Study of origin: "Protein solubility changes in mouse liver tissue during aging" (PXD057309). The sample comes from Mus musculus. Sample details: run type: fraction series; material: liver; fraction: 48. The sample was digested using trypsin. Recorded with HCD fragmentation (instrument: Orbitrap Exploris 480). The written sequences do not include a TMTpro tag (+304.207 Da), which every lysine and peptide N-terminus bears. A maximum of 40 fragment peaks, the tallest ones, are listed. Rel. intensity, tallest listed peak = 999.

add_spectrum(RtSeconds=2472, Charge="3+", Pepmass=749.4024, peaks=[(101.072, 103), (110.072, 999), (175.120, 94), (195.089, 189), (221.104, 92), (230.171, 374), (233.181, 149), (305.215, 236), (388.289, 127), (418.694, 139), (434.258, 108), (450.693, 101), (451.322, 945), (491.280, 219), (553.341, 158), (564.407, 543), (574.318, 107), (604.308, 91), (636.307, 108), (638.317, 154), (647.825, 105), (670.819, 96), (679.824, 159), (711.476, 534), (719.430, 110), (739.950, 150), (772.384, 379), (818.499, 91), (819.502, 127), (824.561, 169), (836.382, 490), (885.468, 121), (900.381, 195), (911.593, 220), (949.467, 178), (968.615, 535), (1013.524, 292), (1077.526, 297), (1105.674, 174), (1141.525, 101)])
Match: GEM[Oxidation]M[Oxidation]DLQHGSLFLK, probability 99%
Elemental formula: C86[13C]14H162N20[15N]4O29S2
Calculated monoisotopic mass: 2245.1732 Da
Mass error: +5.4 ppm
Share of listed intensity explained: 68%
Bonds covered: 10 of 13
Protein: L-lactate dehydrogenase A chain (Ldha, P06151)
Protein positions: 60-73
Order not fixed by the main ion series: G1-E2, M4-D5, L6-Q7
Peak assignments:
  110.07 imm H
  451.32 y1
  564.41 y2
  968.62 y6
  711.48 y3
  836.38 b5-64
  1077.53 b7-64
  305.22 intact tag
  911.59 y5
  491.28 b2
  900.38 b5
  195.09 int(HG)
  949.47 b6-64
  1105.67 y7
  824.56 y4
  553.34 y7^2
  638.32 b3
  574.32 b3-64
  101.07 imm Q
  1141.53 b7